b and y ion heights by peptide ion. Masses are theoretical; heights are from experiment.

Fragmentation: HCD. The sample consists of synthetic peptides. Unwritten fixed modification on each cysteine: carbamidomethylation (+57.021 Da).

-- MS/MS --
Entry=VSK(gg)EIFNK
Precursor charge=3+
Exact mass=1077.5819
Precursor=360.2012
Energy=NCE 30
#MZ  height  ion
147.113  0.40  y1
187.108  0.16  b2
204.616  0.02  y3++
261.156  0.80  y2
408.224  1.00  y3
409.724  0.02  b6++
429.246  0.04  b3
446.748  0.04  y6++
490.264  0.04  y7++
521.308  0.38  y4
558.288  0.04  b4
650.351  0.60  y5

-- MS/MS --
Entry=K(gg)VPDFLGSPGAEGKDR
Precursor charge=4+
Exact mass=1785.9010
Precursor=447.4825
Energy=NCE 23
#MZ  height  ion
175.119  0.03  y1
238.135  0.01  y4++
277.144  0.05  y8+++
306.154  0.02  y9+++
342.214  0.08  b2
362.856  0.04  y11+++
366.685  0.02  y7++
407.727  0.01  b6++
411.879  0.01  y12+++
415.212  0.62  y8++
436.237  0.01  b7++
458.728  0.10  y9++
475.262  0.03  y4
482.572  0.14  y14+++
487.239  1.00  y10++
543.781  0.13  y11++
554.293  0.11  b4
604.305  0.02  y5
617.315  0.05  y12++
674.828  0.02  y13++
675.342  0.03  y6
701.362  0.49  b5
732.363  0.03  y7
814.446  0.02  b6
829.416  0.03  y8
871.467  0.01  b7

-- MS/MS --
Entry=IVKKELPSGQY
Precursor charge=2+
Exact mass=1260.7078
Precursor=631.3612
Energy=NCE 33
#MZ  height  ion
182.081  0.35  y1
213.160  0.35  b2
310.140  0.12  y2
341.255  0.03  b3
367.161  0.06  y3
404.768  0.03  b7++
448.284  0.03  b8++
454.193  0.02  y4
469.350  0.07  b4
476.795  0.03  b9++
525.285  0.21  y9++
540.824  0.32  b10++
551.246  1.00  y5
574.819  0.16  y10++
598.392  0.39  b5
664.330  0.17  y6
711.476  0.74  b6
808.529  0.10  b7
895.561  0.15  b8
921.468  0.26  y8
952.583  0.23  b9
1049.563  0.79  y9
1080.641  0.20  b10
1148.631  0.14  y10

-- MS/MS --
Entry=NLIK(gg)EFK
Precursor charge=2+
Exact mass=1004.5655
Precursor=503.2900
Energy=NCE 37
#MZ  height  ion
147.113  0.26  y1
228.134  0.43  b2
294.181  0.46  y2
341.218  0.10  b3
389.727  0.04  y5++
423.224  0.31  y3
665.362  0.98  y4
778.446  1.00  y5
891.530  0.13  y6